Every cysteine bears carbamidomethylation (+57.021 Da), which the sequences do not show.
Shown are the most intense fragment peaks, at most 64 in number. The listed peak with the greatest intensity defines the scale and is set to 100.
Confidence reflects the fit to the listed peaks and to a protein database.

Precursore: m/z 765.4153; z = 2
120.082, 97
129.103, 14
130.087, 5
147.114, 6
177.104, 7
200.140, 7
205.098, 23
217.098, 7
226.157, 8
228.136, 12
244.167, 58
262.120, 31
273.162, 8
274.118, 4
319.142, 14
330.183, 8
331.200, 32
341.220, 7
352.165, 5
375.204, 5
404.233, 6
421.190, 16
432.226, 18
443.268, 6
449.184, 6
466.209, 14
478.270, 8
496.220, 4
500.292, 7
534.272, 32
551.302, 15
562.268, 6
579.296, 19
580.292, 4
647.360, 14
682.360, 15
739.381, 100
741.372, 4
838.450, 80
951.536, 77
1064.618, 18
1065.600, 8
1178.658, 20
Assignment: FGFNLLVGGFFSPK
ID confidence: almost certain, 99%
PTMs: none
Formula: C77H108N16O17
Calculated monoisotopic mass: 1528.8078 Da
Bond coverage: 11 of 13
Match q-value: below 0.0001
Precursor neutral mass: 1528.816 Da
Fragment assignments:
y1: 147.114
y2: 244.167
y3: 331.200
y4: 478.270
y6: 682.360
y7: 739.381
y8: 838.450
y9: 951.536
y10: 1064.618
y11: 1178.658
b2: 205.098
b3: 352.165
b4: 466.209
b5: 579.296
y1-H2O: 129.103
y1-NH3: 130.087
y2-H2O: 226.157
b4-NH3: 449.184
b5-NH3: 562.268
a2: 177.104
a5: 551.302
int. NL-CO: 200.140
int. NL: 228.136
int. FN: 262.120
int. GFN: 319.142
int. NLL: 341.220
int. FNL: 375.204
int. GFNL: 432.226
immonium F: 120.082

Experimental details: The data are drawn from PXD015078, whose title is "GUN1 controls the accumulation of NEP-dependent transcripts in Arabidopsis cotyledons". Organism: Arabidopsis thaliana. The protease used was trypsin. Acquired on Q Exactive.